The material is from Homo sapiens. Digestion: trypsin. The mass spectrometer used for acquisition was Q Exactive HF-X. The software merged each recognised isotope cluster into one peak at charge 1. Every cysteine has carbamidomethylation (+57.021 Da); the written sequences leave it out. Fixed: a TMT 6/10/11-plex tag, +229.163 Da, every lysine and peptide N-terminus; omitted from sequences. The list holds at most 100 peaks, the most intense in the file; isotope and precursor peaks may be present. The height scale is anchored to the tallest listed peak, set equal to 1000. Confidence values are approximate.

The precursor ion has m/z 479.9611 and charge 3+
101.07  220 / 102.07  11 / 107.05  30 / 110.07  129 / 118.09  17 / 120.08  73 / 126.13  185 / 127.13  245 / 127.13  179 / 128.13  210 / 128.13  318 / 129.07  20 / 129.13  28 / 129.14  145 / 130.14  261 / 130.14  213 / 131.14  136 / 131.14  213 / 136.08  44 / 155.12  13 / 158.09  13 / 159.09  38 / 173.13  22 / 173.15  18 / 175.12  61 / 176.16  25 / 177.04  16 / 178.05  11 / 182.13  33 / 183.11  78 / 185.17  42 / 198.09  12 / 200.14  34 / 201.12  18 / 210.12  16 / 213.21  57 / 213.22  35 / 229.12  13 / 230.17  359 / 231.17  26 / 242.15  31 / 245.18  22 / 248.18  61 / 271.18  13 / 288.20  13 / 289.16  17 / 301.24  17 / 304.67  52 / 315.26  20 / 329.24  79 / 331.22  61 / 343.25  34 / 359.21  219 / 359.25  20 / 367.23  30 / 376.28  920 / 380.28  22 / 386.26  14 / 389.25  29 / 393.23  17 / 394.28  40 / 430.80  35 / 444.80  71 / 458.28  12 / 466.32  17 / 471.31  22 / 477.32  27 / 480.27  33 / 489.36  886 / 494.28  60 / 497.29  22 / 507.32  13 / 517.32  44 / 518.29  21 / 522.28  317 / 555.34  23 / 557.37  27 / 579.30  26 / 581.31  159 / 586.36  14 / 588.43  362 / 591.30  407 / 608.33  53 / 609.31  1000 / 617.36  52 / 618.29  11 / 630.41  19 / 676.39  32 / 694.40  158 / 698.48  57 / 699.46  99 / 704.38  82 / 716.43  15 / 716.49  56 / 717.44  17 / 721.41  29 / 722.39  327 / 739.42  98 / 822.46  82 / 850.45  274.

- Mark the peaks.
  y1 +K 376.28 | y2 +L 489.36 | y2^2 245.18 | y3 +V 588.43 | y4 +Q 716.49 | b1 +E 359.21 | b2 +Y 522.28 | b3 +S 609.31 | b4 +L 722.39 | b5 +Q 850.45 | y1-NH3 359.25 | y4-H2O 698.48 | y4-NH3 699.46 | b3-H2O 591.30 | b4-H2O 704.38 | a1 331.22 | a2 494.28 | a3 581.31 | a4 694.40 | a5 822.46 | int. SL-CO 173.13 | int. SL-H2O 183.11 | int. SL 201.12 | int. LQ 242.15 | immonium Q 101.07 | immonium Y 136.08 | cleaved tag 230.17 | reporter 126.13 | reporter 127.13 | reporter 127.13 | reporter 128.13 | reporter 128.13 | reporter 129.13 | reporter 129.14 | reporter 130.14 | reporter 130.14 | reporter 131.14 | reporter 131.14 | immonium Q 13C 102.07 | cleaved tag 13C 231.17

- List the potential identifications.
  EYSLQVLK
Estimated probability: 99%

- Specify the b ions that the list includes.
  b1, b2, b3, b4 and b5.

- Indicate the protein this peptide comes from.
  Serine hydroxymethyltransferase, mitochondrial (SHMT2, P34897), residues 349 to 356.

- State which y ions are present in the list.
  y1, y2, y3 and y4.

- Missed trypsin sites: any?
  No, none.